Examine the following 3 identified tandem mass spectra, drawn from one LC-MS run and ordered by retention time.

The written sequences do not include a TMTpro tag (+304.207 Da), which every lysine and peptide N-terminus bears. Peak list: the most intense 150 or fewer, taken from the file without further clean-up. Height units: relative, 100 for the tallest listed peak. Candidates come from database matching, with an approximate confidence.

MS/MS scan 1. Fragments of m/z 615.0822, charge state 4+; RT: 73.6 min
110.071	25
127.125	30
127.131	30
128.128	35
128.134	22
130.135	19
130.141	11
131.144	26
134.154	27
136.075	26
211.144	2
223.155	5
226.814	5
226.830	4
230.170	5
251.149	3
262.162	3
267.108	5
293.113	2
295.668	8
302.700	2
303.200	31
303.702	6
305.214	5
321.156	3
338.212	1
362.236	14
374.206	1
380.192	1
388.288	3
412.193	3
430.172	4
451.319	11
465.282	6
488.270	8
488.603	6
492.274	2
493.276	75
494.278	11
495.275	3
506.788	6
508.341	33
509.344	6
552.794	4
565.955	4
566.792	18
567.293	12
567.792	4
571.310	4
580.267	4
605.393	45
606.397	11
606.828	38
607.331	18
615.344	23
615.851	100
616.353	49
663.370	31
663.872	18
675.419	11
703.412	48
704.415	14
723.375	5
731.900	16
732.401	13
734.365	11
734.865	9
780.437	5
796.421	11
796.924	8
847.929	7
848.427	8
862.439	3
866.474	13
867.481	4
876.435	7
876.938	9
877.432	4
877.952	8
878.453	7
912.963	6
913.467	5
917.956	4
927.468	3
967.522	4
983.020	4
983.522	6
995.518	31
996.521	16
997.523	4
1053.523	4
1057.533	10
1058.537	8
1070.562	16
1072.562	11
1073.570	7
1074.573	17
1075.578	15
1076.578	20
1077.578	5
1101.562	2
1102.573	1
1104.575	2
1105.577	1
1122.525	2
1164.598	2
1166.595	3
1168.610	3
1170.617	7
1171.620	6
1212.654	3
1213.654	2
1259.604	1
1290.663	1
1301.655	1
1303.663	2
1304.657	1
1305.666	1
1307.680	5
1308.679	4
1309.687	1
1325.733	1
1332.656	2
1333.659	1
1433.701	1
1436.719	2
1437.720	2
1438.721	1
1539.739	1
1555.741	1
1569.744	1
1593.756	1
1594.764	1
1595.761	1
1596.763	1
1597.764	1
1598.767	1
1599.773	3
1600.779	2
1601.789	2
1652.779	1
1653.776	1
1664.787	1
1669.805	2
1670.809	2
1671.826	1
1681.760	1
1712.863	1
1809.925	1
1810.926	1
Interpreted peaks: 110.071 (imm. H), 127.125 (reporter ion), 127.131 (reporter ion), 128.128 (reporter ion), 128.134 (reporter ion), 130.135 (reporter ion), 130.141 (reporter ion), 131.144 (reporter ion), 134.154 (reporter ion), 136.075 (imm. Y), 211.144 (internal-PL), 223.155 (internal-HI-CO), 251.149 (internal-HI), 267.108 (internal-EH), 293.113 (internal-YE), 303.200 (y3++), 303.702 (y3++ isotope), 305.214 (cleaved tag), 362.236 (b1), 374.206 (internal-PLY), 380.192 (internal-EHI), 430.172 (internal-YEH), 451.319 (y1), 465.282 (a2), 488.270 (y11+++), 488.603 (y11+++ isotope), 493.276 (b2), 494.278 (b2 isotope), 508.341 (y2), 509.344 (y2 isotope), 566.792 (b7++), 567.293 (b7++ isotope), 567.792 (b7++ 2nd isotope), 571.310 (y8++), 605.393 (y3), 606.397 (y3 isotope), 606.828 (y9++), 607.331 (y9++ isotope), 663.370 (y10++), 663.872 (y10++ isotope), 675.419 (a4), 703.412 (b4), 704.415 (b4 isotope), 731.900 (y11++), 732.401 (y11++ isotope), 734.365 (b10++), 734.865 (b10++ isotope), 796.421 (y12++), 796.924 (y12++ isotope), 847.929 (b12++), 848.427 (b12++ isotope), 866.474 (b5), 867.481 (b5 isotope), 876.435 (b13++), 876.938 (b13++ isotope), 877.432 (b13++ 2nd isotope), 877.952 (y13++), 878.453 (y13++ isotope), 917.956 (b14-H2O++), 967.522 (a6), 983.020 (y15++), 983.522 (y15++ isotope), 995.518 (b6), 996.521 (b6 isotope), 997.523 (b6 2nd isotope), 1212.654 (y9), 1213.654 (y9 isotope), 1325.733 (y10)
Peptide: GMPLYEHIAELNGTPGK plus a sodium ion in place of a proton (+21.982 Da), site not determined (very likely, 90%)

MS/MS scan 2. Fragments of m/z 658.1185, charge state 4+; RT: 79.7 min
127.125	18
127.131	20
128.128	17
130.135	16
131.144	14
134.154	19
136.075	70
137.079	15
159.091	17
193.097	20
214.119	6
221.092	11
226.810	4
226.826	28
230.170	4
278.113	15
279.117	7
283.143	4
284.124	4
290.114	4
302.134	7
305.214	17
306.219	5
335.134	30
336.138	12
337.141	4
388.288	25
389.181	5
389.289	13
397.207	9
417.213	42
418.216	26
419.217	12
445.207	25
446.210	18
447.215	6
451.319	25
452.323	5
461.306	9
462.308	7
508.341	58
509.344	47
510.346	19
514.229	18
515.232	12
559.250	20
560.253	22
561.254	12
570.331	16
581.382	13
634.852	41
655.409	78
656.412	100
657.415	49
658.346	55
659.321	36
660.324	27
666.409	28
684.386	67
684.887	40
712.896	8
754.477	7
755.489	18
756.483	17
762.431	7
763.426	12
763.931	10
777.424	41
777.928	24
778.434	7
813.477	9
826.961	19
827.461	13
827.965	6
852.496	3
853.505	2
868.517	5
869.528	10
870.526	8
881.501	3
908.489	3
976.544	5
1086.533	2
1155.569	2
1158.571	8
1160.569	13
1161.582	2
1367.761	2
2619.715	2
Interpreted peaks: 127.125 (reporter ion), 127.131 (reporter ion), 128.128 (reporter ion), 130.135 (reporter ion), 131.144 (reporter ion), 134.154 (reporter ion), 136.075 (imm. Y), 137.079 (imm. Y isotope), 159.091 (imm. W), 305.214 (cleaved tag), 306.219 (cleaved tag isotope), 451.319 (y1), 452.323 (y1 isotope), 570.331 (b5++), 634.852 (b6++), 666.409 (y3), 684.386 (b7++), 684.887 (b7++ isotope), 777.424 (b8++), 777.928 (b8++ isotope), 778.434 (b8++ 2nd isotope), 813.477 (y4), 826.961 (b9++), 827.461 (b9++ isotope), 827.965 (b9++ 2nd isotope), 908.489 (b10++), 976.544 (y5), 1367.761 (b7)
Peptide: TKEGDEVWVYFSQK with an M+1 precursor (near certain, 99%)
Mods: only the fixed ones
Molecular formula: C103[13C]21H189N21[15N]6O34
Bond coverage: 8 of 13
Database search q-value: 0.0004
Source protein: Peptidase C39-like domain-containing protein (Bd1053, Q6MP16)

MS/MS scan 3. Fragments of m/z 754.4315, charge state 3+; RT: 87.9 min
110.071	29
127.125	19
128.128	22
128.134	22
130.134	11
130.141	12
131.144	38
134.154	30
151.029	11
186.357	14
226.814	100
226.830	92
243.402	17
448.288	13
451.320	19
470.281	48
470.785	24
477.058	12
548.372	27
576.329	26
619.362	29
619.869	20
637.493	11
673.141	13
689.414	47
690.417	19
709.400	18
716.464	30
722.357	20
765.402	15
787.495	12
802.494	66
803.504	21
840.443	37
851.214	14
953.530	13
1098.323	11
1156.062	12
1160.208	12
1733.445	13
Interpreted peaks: 110.071 (imm. H), 127.125 (reporter ion), 128.128 (reporter ion), 128.134 (reporter ion), 130.134 (reporter ion), 130.141 (reporter ion), 131.144 (reporter ion), 134.154 (reporter ion), 451.320 (y1), 470.281 (b6++), 470.785 (b6++ isotope), 576.329 (b3), 619.362 (b9++), 619.869 (b9++ isotope), 689.414 (b4), 690.417 (b4 isotope), 709.400 (y3), 802.494 (b5), 840.443 (y4), 953.530 (y5)
Peptide: AAEIIHIGQAIMEQ(deam)K (near certain, 98%)
Mods: deamidation on Q14
Molecular formula: C88[13C]14H171N21[15N]4O29S
Bond coverage: 9 of 14
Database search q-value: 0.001

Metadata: Digestion was done with trypsin. For these measurements the instrument was Orbitrap Fusion Lumos.